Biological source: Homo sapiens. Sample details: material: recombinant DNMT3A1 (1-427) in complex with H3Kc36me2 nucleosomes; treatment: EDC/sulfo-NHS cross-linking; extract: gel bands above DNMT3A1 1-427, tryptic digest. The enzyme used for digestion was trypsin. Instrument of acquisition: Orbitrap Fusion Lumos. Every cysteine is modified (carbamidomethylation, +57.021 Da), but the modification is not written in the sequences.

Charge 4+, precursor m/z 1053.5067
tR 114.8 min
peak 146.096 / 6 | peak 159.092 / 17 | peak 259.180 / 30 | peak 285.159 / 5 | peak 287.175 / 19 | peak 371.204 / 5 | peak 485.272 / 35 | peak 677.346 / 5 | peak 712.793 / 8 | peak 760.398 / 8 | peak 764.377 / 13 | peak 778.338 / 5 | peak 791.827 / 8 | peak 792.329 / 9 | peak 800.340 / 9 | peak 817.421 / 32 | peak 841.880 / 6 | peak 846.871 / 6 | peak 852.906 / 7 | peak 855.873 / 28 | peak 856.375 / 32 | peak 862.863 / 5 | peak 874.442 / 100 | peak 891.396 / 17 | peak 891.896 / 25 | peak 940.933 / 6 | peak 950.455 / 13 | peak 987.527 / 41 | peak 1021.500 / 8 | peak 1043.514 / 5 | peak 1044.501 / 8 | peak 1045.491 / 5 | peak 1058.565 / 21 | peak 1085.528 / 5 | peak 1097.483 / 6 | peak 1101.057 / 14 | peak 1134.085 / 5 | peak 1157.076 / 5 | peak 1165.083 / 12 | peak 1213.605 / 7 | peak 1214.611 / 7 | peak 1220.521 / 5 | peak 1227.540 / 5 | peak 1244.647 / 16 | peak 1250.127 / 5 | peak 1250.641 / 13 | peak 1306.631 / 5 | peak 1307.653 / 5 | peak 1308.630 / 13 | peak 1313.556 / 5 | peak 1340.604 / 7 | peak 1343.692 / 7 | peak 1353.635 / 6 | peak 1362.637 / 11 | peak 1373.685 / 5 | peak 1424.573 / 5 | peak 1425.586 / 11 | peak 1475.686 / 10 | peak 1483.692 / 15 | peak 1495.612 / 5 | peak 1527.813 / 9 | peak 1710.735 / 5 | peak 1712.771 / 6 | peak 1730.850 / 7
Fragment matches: 159.092: W immonium, 259.180: a2, 287.175: b2, 371.204: int QNK, 485.272: y5, 760.398: y7, 791.827: b14-18^2+, 792.329: b14-18^2+ iso1, 817.421: y8, 855.873: b15-18^2+, 856.375: b15-17^2+, 874.442: y9, 891.396: b16-18^2+, 891.896: b16-18^2+ iso1, 940.933: b17-18^2+, 987.527: y10, 1058.565: y11, 1097.483: b9, 1244.647: y12, 1313.556: b11, 1373.685: y13, 1475.686: b26-17^2+, 1710.735: b15-18
Likeliest peptide: (+26)-LFPVCHDSDESDTAKAVEVQNKPMIEWALGGFQPSGPK (0.35) or none of these (0.65)